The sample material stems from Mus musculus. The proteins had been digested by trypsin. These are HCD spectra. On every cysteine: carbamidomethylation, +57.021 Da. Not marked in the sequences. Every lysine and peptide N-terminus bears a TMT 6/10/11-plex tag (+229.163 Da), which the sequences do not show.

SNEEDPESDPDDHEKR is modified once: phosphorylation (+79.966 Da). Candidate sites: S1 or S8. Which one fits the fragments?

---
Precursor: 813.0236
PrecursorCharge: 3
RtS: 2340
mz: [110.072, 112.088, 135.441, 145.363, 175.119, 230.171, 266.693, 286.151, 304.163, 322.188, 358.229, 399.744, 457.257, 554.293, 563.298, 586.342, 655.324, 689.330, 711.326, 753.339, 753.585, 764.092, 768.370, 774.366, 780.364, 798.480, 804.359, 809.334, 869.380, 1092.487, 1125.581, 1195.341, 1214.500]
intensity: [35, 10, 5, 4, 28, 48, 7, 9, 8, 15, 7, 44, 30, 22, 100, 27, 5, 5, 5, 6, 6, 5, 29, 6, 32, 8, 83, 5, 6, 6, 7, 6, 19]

Answer: S8 (SNEEDPES[Phospho]DPDDHEKR). Modification at S8 explains b4 at 689.330 and b5 at 804.359; modification at S1 does not.

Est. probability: 0.99
Interpreted peaks: 110.07 [H immonium], 112.09 [R-NH3 immonium], 175.12 [y1], 230.17 [intact tag], 266.69 [y2^2], 399.74 [y4^2], 457.26 [y5^2], 554.29 [y7-H2O^2], 563.30 [y7^2], 655.32 [y9-H3PO4^2], 689.33 [b4], 768.37 [y11-H3PO4^2], 780.36 [parent-H3PO4^3], 798.48 [y4], 804.36 [b5], 1125.58 [y7], 1214.50 [b9-H3PO4]